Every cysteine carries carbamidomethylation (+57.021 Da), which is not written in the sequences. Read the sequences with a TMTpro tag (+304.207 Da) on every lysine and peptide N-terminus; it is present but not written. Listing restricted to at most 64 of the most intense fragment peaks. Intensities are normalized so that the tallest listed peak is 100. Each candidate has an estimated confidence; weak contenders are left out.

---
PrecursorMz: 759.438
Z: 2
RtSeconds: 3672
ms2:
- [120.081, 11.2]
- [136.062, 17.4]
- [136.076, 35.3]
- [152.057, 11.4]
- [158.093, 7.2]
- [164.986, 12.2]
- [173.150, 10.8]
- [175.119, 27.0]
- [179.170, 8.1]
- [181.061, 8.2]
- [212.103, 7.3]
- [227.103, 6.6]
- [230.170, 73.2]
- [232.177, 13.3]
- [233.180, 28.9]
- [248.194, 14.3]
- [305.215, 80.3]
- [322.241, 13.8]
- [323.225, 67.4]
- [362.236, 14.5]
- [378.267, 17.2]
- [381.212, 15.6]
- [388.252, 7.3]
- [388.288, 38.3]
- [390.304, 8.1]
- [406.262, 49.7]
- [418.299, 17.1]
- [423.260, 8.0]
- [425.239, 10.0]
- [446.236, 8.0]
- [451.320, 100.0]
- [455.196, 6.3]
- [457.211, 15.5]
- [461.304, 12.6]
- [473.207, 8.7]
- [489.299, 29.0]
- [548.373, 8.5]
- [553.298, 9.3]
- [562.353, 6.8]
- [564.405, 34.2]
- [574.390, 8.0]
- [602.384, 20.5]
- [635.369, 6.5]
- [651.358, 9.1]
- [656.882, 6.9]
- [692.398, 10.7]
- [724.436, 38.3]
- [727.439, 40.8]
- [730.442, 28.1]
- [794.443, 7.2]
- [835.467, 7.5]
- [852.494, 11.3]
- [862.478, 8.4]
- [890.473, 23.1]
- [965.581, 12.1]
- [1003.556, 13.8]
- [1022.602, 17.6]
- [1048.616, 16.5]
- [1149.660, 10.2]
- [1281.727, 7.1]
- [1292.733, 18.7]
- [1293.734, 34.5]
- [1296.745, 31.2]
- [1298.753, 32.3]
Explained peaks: {"451.320": "y1 +K", "564.405": "y2 +L", "724.436": "y3 +C", "852.494": "y4 +Q", "965.581": "y5 +L", "406.262": "b1 +T", "553.298": "b2 +M[Oxidation]", "794.443": "b4 +LQ", "835.467": "y4-NH3", "1048.616": "y6-CH4SO", "489.299": "b2-CH4SO", "602.384": "b3-CH4SO", "730.442": "b4-CH4SO", "890.473": "b5-CH4SO", "1003.556": "b6-CH4SO", "378.267": "a1", "727.439": "precursor-CH4SO(2+)", "305.215": "whole tag"}
Leading candidate: TM[Oxidation]LQCLK
Posterior probability: 99%
Formula: C53[13C]14H118N12[15N]4O18S2
Calculated mass: 1516.8603 Da
Bonds covered: 6 of 6
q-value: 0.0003
Source protein: Golgi apparatus protein 1 (Glg1, Q61543)
Location: 895-901
Measured neutral mass: 1516.861 Da
Order not shown by the fragments: none

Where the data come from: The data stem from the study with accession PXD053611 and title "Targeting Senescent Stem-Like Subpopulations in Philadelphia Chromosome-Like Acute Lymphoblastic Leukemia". In terms of species, the sample is from Mus musculus. The study looks for mechanisms of therapeutic escape in CRLF2-rearranged Ph-like acute lymphoblastic leukemia patient-derived xenografts treated in vivo with the JAK inhibitor ruxolitinib. Leukemia cells harvested at five treatment timepoints from two xenograft models were combined in one TMT16 phosphoproteomics pool. The pool was fractionated, and each run is one fraction. Sample conditions: run type: fraction series; material: leukemia cells from xenograft; health: CRLF2-rearranged Ph-like B-cell acute lymphoblastic leukemia; treatment: ruxolitinib in vivo; extract: TiO2 phosphopeptide enrichment; mixed channels: ruxolitinib 0, 3, 7, 28, 56 days in two xenograft models; fraction: 20. Digestion was done with trypsin. Instrument: Q Exactive HF (fragmentation by HCD).